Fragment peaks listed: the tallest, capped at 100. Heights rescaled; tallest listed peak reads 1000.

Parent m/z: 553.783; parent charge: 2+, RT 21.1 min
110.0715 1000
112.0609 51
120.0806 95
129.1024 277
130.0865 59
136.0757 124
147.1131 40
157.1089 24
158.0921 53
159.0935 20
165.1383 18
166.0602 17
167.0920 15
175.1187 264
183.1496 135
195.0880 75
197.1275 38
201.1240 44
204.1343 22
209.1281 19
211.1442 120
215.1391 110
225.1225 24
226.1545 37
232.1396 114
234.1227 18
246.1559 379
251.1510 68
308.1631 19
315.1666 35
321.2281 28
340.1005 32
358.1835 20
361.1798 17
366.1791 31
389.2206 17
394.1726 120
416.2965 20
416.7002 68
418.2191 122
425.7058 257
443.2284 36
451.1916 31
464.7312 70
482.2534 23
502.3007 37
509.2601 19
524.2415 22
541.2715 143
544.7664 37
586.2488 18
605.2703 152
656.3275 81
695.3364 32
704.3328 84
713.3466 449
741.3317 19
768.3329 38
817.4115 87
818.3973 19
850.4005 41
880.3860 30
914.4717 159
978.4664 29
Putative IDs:
* KPLYPM[Oxidation]DAR	probable
Calculated mass: 1105.5590 Da; Share of listed intensity explained: 28%; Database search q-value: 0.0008
Peak annotations:
- imm(Y), 136.0757
- y1-H2O, 157.1089
- y1-NH3, 158.0921
- y1, 175.1187
- b2-NH3, 209.1281
- b2, 226.1545
- y2, 246.1559
- b3-H2O, 321.2281
- y3, 361.1798
- b4, 502.3007
- y5-CH4SO, 541.2715
- y5, 605.2703
- y6-CH4SO, 704.3328
- y6, 768.3329
- y8-CH4SO, 914.4717
- y8, 978.4664

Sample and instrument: The sample comes from Pyrococcus furiosus. Sample details: material: His-tag affinity eluate from cell lysate; genotype: His-tagged rpoD (RNA polymerase subunit D); treatment: pulldown bait: His-tagged RNA polymerase; time: 12 hours growth; medium: half-strength SME with yeast extract, peptone, pyruvate; setting: 95 °C, anaerobic. Proteolysis: trypsin. Note that the instrument was Q Exactive HF.